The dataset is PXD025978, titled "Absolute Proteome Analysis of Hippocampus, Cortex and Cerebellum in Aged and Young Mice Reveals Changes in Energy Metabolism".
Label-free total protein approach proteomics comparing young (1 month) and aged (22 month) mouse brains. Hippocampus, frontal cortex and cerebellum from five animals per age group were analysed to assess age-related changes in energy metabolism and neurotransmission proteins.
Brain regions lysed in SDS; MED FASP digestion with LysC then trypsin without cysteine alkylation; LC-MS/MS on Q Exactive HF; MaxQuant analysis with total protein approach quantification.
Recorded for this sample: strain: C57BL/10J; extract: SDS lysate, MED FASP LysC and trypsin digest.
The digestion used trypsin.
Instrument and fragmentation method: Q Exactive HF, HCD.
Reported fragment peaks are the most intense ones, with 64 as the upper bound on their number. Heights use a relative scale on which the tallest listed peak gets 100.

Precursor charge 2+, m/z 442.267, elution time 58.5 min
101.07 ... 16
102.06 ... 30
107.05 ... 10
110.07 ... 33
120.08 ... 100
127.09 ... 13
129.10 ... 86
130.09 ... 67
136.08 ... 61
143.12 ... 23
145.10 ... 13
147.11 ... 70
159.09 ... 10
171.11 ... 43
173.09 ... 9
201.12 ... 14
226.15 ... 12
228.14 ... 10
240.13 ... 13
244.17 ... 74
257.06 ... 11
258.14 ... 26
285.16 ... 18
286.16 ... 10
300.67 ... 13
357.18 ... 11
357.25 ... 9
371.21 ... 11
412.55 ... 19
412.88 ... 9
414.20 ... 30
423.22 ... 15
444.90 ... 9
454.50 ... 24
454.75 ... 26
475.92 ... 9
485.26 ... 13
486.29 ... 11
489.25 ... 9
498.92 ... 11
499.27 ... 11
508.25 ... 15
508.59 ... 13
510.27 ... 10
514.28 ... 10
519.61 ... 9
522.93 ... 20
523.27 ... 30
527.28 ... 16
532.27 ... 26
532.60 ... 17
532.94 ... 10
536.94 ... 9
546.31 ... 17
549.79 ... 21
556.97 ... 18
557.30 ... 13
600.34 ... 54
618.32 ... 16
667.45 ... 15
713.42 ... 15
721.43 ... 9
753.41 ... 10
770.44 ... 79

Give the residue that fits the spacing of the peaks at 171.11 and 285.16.
The two peaks differ by 114.05; this matches asparagine (N), residue mass 114.04.

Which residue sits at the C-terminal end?
That is lysine (K).

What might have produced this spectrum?
IGNIEIPK
Conf.: high, 99%

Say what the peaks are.
102.06	imm(E)
129.10	y1-H2O
130.09	y1-NH3
143.12	a2
147.11	y1
171.11	b2
226.15	y2-H2O
244.17	y2
285.16	b3
357.18	internal-NIE
357.25	y3
414.20	internal-GNIE
486.29	y4
527.28	b5
713.42	y6
753.41	y7-NH3
770.44	y7

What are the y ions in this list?
y1, y2, y3, y4, y6 and y7.

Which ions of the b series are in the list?
b2, b3 and b5.

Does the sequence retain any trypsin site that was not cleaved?
There are none.